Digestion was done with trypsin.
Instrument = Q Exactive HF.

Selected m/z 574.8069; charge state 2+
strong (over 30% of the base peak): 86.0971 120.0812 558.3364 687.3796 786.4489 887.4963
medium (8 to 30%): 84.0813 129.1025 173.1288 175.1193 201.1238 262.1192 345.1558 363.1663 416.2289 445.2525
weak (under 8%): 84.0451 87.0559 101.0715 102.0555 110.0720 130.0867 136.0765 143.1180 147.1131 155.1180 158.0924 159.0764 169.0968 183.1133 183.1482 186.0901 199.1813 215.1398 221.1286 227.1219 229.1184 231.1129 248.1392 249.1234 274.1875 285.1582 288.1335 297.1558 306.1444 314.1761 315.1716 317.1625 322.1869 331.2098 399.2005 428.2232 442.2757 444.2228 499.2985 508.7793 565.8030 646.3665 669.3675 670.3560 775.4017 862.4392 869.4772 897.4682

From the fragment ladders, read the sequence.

The 2+ precursor at m/z 574.8069 corresponds to a neutral mass of 1147.599 Da.

The y series is read from the C-terminus and starts from water plus a proton (19.018):
y1 175.1193: +156.1015 = R
y2 274.1875: +99.0682 = V
y3 331.2098: +57.0223 = G
y4 445.2525: +114.0427 = N
y5 558.3364: +113.0839 = L/I
y6 687.3796: +129.0432 = E
y7 786.4489: +99.0693 = V
y8 887.4963: +101.0474 = T
Mass difference, last y ion to MH+: 261.11 = a gap that may be F + N (this step gives no order)

From the N-terminus, the b series, with one proton (1.007) as its origin:
b? 262.1192: +261.1119 = a gap that may be F + N (this step gives no order)
b? 363.1663: +101.0471 = T

That gives [gap 261.1119]TVELNGVR; these steps do not settle the rest. L stands for leucine or isoleucine, which have the same mass.

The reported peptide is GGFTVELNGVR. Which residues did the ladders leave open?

Gap 261.1119 -> GGF (261.111)
Total: 1147.599 Da calculated, 1147.599 Da from the precursor.

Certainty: 99%
Fragment matches: 120.08 [imm(F)]; 687.38 [y6]; 786.45 [y7]; 558.34 [y5]; 887.50 [y8]; 86.10 [imm(L/I)]; 345.16 [b4-18]; 175.12 [y1]; 445.25 [y4]; 173.13 [internal TV-28]; 363.17 [b4]; 262.12 [b3]; 201.12 [internal TV]; 231.11 [internal FT-18]; 249.12 [internal FT]; 331.21 [y3]; 444.22 [b5-18]; 669.37 [y6-18]; 428.22 [y4-17]; 221.13 [internal FT-28]; 84.05 [imm(E-18)]; 183.11 [internal TV-18]; 670.36 [y6-17]; 508.78 [y9-18^2]; 158.09 [y1-17]; 87.06 [a2]; 288.13 [internal GFT-18]; 565.80 [precursor-18^2]; 306.14 [internal GFT]; 869.48 [y8-18]; 274.19 [y2]; 229.12 [internal VE]; 285.16 [internal LNG]; 102.06 [imm(E)]